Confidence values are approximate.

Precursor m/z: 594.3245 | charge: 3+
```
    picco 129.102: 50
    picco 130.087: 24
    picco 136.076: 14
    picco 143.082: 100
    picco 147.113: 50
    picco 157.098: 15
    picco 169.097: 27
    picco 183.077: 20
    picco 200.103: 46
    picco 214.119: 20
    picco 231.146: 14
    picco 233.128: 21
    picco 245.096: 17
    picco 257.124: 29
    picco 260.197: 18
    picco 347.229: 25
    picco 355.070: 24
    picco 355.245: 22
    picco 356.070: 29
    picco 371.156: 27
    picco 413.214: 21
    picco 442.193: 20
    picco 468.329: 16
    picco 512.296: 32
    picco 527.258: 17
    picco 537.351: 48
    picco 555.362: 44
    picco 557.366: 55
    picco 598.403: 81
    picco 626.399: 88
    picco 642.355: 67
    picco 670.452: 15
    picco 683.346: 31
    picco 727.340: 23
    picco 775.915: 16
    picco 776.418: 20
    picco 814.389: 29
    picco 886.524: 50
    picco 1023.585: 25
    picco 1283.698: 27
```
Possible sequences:
1) AAAQGVPYHSELPISLK, confident, 99%
Modifications: none | Formula: C81H129N21O24 | Calculated mass: 1779.9519 Da | Error: -0.1 ppm | Share of listed intensity explained: 55% | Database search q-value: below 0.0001 | Stretches of unproven order: Q4-V6, P7-Y8, S10-E11, P13-I14
What each peak is:
y1: 147.113
y2: 260.197
y3: 347.229
y5: 557.366
y6: 670.452
y8: 886.524
y9: 1023.585
y9^2: 512.296
y11: 1283.698
y11^2: 642.355
b2: 143.082
b3: 214.119
y1-18: 129.102
y1-17: 130.087
y14-17^2: 775.915
internal GV: 157.098
internal AQ: 200.103
internal AQG: 257.124
internal PYHSEL: 727.340
Y immonium: 136.076
y14-17^2 13C: 776.418
Another precursor seems to contribute: RVVISAPSADAPM(+15.99)FVMGVNHEK (4+, m/z 593.55): b3 355.245, y3 413.214, b4 468.329, y4 527.258, b5 555.362, b6 626.399, y6 683.346, y7 814.389

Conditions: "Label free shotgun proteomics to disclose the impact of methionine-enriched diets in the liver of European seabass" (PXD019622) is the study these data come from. The sample analysed here came from Dicentrarchus labrax. Sample details: material: liver; time: 85 days of feeding. Enzyme used for proteolysis: trypsin. The experiment used Q Exactive as its mass spectrometer.